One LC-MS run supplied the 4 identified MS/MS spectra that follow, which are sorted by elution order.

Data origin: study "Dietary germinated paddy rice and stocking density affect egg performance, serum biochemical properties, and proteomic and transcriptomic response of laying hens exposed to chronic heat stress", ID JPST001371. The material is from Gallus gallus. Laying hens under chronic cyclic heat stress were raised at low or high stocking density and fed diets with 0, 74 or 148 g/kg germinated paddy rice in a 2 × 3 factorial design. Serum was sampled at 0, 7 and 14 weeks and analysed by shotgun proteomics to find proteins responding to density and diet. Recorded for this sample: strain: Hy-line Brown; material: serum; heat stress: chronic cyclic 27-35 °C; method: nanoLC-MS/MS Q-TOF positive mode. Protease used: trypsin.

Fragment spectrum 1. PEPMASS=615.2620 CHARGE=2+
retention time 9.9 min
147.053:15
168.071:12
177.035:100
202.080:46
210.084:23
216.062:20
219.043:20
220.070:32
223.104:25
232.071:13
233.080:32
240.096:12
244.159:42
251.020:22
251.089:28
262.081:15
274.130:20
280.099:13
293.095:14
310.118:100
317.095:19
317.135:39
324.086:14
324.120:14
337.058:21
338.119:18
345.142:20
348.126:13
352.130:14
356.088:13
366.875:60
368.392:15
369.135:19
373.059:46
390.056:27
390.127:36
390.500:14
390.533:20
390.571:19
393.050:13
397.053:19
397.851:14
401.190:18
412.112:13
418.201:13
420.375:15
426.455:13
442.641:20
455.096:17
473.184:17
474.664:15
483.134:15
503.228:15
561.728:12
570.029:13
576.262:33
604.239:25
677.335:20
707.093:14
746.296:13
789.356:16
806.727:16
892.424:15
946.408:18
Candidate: YC[+71.0371]SQTSAC[+71.0371]PK
Chance of being right: 90%
Fragment matches:
244.159 y2
310.118 a2
338.119 b2
401.190 y3-NH3
418.201 y3
576.262 y5
677.335 y6
892.424 y8

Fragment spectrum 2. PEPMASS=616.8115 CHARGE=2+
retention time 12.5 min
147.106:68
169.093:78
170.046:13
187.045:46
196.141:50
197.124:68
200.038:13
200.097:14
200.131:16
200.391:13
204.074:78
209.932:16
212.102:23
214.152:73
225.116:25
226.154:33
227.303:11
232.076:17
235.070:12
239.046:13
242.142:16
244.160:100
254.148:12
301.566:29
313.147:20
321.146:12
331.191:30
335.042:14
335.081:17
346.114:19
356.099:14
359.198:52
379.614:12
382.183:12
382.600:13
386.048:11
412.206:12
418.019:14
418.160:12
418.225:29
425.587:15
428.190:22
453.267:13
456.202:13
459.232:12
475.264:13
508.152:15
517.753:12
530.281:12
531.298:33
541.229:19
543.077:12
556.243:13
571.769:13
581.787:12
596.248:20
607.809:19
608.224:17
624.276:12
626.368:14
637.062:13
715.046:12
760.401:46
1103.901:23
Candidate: QLGC[+71.0371]GTALSSPK
Chance of being right: 90%
Fragment matches:
147.106 y1
214.152 a2
225.116 b2-NH3
226.154 y2-H2O
242.142 b2
244.160 y2
331.191 y3
418.225 y4
531.298 y5
607.809 p-H2O²⁺
760.401 y8

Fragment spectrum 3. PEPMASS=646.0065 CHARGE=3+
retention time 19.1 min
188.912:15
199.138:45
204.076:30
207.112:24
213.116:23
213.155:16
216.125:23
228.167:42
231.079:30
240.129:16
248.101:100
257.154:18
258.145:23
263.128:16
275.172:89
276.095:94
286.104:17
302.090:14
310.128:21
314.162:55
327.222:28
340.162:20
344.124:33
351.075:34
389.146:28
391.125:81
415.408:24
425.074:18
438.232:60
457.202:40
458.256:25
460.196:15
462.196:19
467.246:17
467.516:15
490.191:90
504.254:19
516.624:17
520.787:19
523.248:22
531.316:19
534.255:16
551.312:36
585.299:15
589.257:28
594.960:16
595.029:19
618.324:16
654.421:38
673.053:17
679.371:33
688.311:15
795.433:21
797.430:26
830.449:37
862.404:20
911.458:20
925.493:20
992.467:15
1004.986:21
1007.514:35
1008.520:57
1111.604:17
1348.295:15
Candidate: TC[+71.0371]DVVVKLPDMILYQK
Chance of being right: 90%
Fragment matches:
248.101 a2
257.154 y2-H2O
258.145 y2-NH3
275.172 y2
276.095 b2
314.162 DVV internal
344.124 PDM internal
389.146 C[+71.0371]DV internal
391.125 b3
438.232 y3
457.202 LPDM internal
462.196 a4
490.191 b4
504.254 y8²⁺
551.312 y4
589.257 b5
688.311 b6
795.433 y6
1007.514 y8
1008.520 b9-H2O

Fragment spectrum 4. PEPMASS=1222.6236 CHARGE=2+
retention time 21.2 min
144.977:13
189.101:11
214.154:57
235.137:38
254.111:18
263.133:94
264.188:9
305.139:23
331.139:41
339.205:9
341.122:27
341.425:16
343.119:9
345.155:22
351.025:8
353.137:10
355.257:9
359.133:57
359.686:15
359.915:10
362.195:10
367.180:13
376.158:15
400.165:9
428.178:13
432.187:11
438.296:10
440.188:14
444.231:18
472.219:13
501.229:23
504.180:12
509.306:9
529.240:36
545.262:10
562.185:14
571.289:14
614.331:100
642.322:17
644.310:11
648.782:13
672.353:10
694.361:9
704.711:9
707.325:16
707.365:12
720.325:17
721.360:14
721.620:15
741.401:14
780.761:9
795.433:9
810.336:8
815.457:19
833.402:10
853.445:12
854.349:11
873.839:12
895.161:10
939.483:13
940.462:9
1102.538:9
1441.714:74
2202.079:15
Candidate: YVVPSC[+71.0371]LGLPLEYGSYTTALAR
Chance of being right: 90%
Fragment matches:
235.137 a2
263.133 b2
341.122 PSC[+71.0371]-H2O internal
345.155 C[+71.0371]LG internal
359.133 PSC[+71.0371] internal
362.195 b3
432.187 SC[+71.0371]LG internal
472.219 PSC[+71.0371]L internal
529.240 PSC[+71.0371]LG internal
614.331 y6-H2O
642.322 PSC[+71.0371]LGL internal
720.325 b6
721.360 y13²⁺
795.433 y7
833.402 b7
939.483 y9
1102.538 y10
1441.714 y13